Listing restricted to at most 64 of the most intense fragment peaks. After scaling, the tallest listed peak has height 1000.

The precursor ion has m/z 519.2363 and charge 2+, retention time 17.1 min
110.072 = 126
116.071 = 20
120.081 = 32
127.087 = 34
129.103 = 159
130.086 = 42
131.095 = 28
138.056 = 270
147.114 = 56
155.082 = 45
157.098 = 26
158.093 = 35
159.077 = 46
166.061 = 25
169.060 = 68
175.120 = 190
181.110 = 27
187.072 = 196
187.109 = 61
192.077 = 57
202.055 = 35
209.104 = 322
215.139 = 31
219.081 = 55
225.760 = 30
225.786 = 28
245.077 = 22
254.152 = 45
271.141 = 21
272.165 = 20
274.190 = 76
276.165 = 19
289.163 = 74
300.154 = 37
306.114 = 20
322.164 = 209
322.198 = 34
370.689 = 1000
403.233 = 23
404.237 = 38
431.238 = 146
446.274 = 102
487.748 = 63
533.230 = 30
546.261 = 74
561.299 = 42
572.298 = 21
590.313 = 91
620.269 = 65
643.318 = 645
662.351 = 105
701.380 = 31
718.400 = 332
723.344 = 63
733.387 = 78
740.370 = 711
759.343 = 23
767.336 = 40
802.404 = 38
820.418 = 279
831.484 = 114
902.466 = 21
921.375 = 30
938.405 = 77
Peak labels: {"175.120": "y1 +R", "289.163": "y2 +N", "533.230": "y4 +ED", "620.269": "y5 +S", "767.336": "y6 +F", "938.405": "y8 +GN", "157.098": "b2 +VG", "271.141": "b3 +N", "158.093": "y1-NH3", "921.375": "y8-NH3", "129.103": "a2", "120.081": "F immonium"}
Assignment: VGNFSEDNR
Confidence: 90%
Modified residues: none
Chemical formula: C42H64N14O17
Calculated monoisotopic mass: 1036.4574 Da
Error: +0.6 ppm
Intensity explained: 11%
Cleavages seen: 7 of 8
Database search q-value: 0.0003

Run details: The specimen is from Triticum aestivum. Sample conditions: material: protoplasts; genotype: transient expression of TaSGT1-GFP; treatment: bait TaSGT1-GFP; time: 16 h after transfection; extract: immunoprecipitation eluate. enzyme=trypsin. Fragment ions were generated by HCD.